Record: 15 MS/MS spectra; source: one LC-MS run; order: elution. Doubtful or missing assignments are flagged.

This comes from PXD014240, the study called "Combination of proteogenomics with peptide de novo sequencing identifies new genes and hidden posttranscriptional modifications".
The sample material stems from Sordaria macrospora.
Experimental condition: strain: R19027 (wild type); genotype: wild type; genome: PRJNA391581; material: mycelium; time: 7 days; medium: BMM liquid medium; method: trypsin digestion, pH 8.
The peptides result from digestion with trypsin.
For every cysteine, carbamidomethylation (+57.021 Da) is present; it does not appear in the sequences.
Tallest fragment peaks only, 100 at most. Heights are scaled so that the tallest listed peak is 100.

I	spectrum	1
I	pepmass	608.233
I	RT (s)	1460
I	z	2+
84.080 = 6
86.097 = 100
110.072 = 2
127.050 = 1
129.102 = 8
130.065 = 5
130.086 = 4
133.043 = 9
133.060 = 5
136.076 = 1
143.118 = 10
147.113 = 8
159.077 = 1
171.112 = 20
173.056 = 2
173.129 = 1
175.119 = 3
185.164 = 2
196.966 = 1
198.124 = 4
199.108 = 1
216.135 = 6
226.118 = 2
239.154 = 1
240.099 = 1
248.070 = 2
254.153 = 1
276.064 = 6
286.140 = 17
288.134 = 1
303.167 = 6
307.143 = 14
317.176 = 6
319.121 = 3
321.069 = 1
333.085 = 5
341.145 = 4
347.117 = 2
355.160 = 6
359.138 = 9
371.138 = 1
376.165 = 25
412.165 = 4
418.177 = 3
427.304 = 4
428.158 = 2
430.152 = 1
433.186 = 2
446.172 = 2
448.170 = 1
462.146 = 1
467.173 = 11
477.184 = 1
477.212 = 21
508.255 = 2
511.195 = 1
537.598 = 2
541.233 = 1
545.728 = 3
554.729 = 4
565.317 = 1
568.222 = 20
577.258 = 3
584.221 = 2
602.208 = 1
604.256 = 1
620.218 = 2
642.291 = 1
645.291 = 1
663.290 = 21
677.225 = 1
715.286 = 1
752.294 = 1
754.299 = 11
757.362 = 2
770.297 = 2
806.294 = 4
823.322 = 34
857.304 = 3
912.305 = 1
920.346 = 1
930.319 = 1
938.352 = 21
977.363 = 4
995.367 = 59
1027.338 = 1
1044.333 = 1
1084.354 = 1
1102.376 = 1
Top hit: no reliable match

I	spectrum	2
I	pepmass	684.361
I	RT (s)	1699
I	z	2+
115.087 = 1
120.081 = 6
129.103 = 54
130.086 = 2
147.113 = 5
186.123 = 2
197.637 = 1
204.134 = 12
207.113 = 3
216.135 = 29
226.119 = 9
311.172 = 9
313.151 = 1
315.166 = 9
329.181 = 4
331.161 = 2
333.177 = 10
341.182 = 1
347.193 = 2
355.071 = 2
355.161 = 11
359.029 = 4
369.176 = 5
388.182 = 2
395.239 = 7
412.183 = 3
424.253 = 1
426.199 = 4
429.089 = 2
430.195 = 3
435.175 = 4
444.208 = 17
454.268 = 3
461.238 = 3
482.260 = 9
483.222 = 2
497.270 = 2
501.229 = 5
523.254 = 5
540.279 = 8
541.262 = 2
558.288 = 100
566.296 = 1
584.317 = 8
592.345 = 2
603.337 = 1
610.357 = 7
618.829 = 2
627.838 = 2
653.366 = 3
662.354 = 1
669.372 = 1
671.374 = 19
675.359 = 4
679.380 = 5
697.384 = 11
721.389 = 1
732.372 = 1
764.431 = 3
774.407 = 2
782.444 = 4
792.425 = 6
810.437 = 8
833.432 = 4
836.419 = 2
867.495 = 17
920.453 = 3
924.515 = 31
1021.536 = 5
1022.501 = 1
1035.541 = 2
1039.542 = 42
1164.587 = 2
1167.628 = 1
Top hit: not identified

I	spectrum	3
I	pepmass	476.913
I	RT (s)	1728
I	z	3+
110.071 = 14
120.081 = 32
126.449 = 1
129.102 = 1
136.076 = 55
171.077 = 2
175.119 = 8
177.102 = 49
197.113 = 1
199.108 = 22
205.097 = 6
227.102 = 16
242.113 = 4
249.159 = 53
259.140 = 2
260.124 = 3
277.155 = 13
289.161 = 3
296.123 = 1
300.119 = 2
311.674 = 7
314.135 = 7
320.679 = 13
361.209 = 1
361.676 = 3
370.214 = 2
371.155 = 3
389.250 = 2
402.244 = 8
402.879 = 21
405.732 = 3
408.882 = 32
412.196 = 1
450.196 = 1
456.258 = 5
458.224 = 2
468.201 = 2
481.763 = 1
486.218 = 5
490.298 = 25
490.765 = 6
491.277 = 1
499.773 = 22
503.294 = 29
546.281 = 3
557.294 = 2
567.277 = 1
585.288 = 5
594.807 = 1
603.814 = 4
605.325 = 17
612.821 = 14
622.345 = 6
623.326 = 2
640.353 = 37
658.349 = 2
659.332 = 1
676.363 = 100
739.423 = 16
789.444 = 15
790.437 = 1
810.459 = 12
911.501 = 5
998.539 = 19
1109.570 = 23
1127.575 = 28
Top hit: unassigned

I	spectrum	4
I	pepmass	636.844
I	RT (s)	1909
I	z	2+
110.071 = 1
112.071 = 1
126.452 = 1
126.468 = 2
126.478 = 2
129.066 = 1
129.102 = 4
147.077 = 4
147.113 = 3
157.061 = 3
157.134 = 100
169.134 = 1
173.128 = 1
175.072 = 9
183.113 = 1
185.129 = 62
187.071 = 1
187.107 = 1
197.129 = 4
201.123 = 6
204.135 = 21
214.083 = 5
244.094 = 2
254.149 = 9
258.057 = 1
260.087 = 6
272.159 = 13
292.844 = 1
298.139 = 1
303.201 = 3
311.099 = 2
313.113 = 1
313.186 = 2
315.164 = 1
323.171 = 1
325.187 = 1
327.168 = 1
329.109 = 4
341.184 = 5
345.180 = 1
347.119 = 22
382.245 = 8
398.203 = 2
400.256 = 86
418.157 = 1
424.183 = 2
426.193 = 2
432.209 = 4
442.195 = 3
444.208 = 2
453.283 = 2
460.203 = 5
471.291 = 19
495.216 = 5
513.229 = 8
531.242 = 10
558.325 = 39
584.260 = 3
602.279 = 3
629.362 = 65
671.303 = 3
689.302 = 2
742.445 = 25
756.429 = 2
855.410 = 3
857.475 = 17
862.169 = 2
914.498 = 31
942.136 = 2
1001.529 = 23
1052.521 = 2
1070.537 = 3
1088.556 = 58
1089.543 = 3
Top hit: unidentified

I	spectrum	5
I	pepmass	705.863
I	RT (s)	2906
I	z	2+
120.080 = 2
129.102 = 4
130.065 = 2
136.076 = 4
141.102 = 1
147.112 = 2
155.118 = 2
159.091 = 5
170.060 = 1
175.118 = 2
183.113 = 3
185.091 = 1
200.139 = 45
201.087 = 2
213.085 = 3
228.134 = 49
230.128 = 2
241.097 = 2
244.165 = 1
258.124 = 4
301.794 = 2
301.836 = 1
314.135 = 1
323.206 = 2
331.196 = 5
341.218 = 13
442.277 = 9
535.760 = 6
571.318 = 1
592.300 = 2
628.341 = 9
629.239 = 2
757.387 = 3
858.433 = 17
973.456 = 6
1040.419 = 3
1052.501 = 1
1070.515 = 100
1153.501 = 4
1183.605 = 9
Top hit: no reliable match

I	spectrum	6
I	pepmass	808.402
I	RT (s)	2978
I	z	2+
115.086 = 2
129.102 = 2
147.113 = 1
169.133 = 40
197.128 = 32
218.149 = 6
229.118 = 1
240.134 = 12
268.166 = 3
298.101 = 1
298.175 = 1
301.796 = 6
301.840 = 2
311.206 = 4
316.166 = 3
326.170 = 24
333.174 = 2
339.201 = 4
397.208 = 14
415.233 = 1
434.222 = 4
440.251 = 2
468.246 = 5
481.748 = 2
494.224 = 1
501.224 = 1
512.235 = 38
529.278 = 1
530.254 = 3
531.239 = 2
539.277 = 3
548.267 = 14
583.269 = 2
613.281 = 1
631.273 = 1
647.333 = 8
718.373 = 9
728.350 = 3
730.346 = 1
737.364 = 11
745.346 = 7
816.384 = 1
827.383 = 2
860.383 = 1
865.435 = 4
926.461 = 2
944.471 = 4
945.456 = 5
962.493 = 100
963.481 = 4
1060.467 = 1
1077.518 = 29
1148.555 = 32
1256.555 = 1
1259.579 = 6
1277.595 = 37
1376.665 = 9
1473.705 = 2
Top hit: none found

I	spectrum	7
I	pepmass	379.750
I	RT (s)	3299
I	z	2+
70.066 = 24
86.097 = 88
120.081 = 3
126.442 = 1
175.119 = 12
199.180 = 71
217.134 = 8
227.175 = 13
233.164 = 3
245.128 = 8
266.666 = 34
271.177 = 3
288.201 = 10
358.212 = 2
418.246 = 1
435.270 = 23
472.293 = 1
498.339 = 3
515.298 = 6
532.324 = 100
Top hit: no peptide assigned

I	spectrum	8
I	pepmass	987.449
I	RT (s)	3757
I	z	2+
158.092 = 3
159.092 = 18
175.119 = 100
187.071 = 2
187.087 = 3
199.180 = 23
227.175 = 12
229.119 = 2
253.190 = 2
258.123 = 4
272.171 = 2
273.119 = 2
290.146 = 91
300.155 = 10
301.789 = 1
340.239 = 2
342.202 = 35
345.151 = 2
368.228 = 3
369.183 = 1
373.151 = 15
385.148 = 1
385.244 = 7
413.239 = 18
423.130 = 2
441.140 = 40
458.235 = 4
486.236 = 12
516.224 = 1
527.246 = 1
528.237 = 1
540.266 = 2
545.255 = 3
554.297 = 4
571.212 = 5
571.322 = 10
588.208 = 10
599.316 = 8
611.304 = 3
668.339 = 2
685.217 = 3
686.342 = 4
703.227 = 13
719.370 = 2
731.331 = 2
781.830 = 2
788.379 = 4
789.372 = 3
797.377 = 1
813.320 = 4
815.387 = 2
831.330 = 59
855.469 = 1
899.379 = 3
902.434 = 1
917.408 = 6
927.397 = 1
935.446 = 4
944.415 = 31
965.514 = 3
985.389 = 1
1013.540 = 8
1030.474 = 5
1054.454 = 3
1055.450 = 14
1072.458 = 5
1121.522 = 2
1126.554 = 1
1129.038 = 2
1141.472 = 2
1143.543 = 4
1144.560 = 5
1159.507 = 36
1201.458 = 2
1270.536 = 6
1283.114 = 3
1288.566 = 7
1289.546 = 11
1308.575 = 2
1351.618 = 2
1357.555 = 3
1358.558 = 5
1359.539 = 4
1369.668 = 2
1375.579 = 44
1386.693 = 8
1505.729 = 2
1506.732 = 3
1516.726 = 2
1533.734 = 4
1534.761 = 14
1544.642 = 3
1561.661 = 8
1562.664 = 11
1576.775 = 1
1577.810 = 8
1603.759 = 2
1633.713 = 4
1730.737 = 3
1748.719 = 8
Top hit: no confident match

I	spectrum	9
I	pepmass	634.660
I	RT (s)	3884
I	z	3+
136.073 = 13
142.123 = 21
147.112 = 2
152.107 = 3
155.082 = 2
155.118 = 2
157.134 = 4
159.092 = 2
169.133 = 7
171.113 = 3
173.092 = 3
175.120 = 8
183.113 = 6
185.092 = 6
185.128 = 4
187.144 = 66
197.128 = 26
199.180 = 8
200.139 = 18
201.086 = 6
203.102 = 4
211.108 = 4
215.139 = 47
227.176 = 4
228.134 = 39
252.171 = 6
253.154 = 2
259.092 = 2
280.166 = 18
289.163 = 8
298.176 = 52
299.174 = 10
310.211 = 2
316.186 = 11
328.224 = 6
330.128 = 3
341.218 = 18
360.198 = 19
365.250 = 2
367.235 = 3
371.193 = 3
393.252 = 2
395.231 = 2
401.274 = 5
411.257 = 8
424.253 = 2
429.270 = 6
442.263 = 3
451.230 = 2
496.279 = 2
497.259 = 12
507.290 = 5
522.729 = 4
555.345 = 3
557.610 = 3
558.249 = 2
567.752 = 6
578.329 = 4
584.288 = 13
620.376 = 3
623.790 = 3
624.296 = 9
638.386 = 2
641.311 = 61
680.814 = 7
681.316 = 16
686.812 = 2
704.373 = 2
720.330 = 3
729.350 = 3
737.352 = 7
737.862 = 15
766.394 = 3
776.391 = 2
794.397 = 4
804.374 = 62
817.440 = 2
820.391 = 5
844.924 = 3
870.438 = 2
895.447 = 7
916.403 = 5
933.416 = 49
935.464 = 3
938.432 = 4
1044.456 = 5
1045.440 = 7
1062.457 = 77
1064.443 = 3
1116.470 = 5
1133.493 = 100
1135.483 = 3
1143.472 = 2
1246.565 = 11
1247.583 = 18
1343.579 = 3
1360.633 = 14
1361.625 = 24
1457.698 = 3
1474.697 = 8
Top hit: no confident match

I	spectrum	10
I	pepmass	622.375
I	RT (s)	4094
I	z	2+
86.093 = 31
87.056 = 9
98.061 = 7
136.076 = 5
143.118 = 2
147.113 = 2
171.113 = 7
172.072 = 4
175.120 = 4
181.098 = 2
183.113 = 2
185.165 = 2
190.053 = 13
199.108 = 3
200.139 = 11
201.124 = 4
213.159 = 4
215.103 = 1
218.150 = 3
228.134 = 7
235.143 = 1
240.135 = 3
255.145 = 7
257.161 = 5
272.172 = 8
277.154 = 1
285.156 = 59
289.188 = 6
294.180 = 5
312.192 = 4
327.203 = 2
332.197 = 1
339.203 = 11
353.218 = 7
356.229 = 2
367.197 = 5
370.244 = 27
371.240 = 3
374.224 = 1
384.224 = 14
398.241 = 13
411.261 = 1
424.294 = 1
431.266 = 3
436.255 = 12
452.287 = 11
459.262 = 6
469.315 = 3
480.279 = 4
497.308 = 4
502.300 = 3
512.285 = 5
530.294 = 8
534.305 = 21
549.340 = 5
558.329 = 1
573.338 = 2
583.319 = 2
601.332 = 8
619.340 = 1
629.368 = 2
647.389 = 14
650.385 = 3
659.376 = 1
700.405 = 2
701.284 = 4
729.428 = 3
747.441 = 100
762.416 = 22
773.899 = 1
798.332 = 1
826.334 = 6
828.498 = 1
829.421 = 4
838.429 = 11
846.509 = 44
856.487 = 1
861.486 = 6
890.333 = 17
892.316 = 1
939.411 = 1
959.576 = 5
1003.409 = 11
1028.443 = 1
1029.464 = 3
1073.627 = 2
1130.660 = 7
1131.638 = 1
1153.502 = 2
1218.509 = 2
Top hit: no reliable match

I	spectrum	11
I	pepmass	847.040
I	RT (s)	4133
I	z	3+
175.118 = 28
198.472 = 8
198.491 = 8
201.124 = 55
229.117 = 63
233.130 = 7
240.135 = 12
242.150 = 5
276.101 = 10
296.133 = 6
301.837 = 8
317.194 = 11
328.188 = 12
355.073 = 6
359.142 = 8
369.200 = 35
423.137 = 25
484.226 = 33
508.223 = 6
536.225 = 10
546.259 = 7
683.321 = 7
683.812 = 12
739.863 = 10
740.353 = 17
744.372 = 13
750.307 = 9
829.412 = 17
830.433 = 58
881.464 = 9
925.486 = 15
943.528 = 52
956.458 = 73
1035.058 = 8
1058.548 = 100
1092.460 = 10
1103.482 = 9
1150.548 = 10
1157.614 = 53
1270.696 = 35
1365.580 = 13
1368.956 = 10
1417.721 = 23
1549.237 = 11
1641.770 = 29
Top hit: no peptide assigned

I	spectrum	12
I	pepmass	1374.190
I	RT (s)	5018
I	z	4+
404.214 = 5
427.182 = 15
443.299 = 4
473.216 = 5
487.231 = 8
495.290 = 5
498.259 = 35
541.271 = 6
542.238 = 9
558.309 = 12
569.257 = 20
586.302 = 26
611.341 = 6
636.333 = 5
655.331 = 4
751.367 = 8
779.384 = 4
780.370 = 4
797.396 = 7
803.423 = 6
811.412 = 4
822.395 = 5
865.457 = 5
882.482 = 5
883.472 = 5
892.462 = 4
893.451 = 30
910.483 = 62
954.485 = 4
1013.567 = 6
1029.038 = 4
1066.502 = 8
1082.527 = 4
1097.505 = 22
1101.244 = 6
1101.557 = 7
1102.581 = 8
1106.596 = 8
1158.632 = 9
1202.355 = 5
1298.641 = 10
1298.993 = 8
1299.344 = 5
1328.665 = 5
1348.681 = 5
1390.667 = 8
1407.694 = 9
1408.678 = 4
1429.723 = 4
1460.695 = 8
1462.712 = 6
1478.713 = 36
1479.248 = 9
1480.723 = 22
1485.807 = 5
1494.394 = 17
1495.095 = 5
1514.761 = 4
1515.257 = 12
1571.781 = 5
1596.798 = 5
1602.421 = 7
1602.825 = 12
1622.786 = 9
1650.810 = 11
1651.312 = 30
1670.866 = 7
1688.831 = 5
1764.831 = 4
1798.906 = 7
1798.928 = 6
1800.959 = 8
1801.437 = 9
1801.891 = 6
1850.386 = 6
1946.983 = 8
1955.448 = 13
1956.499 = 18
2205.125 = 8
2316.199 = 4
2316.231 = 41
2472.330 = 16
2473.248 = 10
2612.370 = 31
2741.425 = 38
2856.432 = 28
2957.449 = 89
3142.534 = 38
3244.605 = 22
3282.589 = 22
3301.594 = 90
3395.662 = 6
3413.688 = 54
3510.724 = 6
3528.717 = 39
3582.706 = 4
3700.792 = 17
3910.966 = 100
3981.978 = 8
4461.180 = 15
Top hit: no reliable match

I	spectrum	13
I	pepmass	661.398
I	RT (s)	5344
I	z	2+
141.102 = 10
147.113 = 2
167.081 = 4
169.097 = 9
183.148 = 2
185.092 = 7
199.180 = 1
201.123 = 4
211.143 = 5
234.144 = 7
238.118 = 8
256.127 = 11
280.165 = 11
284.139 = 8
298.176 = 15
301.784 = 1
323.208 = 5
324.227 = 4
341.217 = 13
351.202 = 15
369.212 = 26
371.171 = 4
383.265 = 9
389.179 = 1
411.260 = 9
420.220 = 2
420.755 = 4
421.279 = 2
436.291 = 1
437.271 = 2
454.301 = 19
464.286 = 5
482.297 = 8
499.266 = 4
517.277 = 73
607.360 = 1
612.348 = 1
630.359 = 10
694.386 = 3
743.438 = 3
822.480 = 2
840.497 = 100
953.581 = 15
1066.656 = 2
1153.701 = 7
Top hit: not identified

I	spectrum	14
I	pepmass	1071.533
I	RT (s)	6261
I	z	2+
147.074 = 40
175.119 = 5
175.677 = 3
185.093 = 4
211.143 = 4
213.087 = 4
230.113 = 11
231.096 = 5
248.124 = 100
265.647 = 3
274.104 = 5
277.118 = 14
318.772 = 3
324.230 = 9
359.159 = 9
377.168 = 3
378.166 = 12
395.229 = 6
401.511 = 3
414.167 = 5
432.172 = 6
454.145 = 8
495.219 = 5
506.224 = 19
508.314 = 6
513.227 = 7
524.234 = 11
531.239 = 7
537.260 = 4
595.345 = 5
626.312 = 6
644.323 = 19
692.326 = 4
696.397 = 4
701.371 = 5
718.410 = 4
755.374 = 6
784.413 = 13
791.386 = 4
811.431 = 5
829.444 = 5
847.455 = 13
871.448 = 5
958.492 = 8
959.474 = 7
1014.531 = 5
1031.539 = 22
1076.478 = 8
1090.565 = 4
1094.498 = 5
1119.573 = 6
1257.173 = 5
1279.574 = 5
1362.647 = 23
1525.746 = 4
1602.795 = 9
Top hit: no reliable match

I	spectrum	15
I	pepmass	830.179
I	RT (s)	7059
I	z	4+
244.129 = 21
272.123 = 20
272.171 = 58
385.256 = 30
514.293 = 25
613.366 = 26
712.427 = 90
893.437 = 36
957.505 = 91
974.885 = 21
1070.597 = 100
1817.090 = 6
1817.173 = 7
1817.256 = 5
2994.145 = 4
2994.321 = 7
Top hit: unknown